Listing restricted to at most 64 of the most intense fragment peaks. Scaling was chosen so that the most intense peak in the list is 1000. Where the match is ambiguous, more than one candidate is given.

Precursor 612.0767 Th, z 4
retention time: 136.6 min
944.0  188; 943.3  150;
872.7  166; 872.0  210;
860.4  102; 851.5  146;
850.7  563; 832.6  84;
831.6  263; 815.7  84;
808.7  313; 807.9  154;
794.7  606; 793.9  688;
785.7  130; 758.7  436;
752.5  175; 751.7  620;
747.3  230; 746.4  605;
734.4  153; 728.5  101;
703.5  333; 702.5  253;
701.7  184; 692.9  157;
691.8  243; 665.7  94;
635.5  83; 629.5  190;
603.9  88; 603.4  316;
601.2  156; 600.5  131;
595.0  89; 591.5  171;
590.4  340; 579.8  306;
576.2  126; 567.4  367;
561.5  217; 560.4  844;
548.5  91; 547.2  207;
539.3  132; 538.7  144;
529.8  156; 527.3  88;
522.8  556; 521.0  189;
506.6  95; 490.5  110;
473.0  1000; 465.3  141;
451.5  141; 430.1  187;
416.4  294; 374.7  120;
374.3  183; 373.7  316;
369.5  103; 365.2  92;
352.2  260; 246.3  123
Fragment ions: y2 = 246.3; y5(2+) = 373.7; y3 = 374.3; y4 = 560.4; y4+i = 561.5; b3 = 590.4; b3+i = 591.5; b4 = 703.5; y5-H2O = 728.5; y5 = 746.4; y5+i = 747.3; y12(2+) = 751.7; b11(2+) = 758.7; b12(2+) = 793.9; y13(2+) = 807.9; b5 = 831.6; b5+i = 832.6; b13(2+) = 850.7; y14(2+) = 872.0
Peptide call: (+304.21)-GDILQIVDQNDALWWQAR [99%]
Modified residues: a TMTpro tag on the N-terminus
Error: +0.2 ppm
Intensity explained: 42%
Backbone bonds with an ion: 10 of 17
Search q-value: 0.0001
From protein: MAGUK p55 subfamily member 4 (Mpp4, Q6P7F1)
Residues: 272-289
Residues the ladder does not order: G1-I3, V7-D11, A17-R18

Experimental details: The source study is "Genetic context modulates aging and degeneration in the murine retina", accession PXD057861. Origin (species): Mus musculus. Recorded for this sample: material: retina; mixed conditions: nine mouse strains at 4, 12 and 18 months, both sexes, plus pooled carrier channel. Digestion protease: trypsin. Fragmentation by CID; spectra measured on Orbitrap Eclipse. Fragment tolerance: 0.5 m/z.